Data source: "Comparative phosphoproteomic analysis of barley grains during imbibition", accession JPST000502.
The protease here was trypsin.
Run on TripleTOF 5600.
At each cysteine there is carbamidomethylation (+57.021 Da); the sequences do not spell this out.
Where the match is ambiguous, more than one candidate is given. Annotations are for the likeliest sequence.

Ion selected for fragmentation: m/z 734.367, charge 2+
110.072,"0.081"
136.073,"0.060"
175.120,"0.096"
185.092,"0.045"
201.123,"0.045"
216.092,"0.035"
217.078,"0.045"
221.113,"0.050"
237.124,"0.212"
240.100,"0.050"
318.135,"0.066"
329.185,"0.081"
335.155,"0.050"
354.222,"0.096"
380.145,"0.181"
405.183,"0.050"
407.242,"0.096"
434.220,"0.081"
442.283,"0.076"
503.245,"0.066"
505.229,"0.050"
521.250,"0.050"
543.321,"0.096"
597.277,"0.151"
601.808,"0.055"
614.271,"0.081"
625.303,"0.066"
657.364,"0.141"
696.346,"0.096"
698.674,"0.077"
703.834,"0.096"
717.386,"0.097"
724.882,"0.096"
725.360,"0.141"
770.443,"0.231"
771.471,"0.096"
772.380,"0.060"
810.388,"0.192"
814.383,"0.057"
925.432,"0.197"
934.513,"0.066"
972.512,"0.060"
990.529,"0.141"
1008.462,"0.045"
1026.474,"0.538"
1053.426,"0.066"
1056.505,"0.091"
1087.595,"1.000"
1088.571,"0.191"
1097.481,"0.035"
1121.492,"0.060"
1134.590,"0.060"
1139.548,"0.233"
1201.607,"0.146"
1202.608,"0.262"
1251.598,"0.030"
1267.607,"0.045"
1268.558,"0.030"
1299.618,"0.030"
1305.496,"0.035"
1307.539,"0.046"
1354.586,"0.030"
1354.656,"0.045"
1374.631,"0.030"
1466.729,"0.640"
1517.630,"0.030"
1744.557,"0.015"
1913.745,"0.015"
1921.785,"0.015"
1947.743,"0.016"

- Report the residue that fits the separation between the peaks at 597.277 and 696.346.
  Gap: 99.069 | Match: valine (V) | Residue mass: 99.068

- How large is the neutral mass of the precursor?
  That works out to 1466.719 Da: (m/z − 1.00728) × 2.

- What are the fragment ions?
  y(1) = 175.120 | y(2) = 335.155 | y(3) = 434.220 | y(4) = 597.277 | y(5) = 696.346 | y(6) = 810.388 | y(7) = 925.432 | y(8) = 1026.474 | y(9) = 1139.548 | y(10) = 1267.607 | y(11) = 1354.656 | b(2) = 201.123 | b(3) = 329.185 | b(5) = 543.321 | b(7) = 772.380 | y(8)-18 = 1008.462 | y(8)-17^2 = 505.229 | y(10)-18^2 = 625.303 | precursor-18^2 = 725.360 | imm(Y) = 136.073

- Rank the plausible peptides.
  ISQLTDNVYVCR
Match probability: 99%

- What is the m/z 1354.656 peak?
  The ion y(11) accounts for m/z 1354.656: the last 11 residues (SQLTDNVYVCR), charge 1+.

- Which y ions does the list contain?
  y1, y2, y3, y4, y5, y6, y7, y8, y9, y10 and y11.

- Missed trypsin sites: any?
  There are none.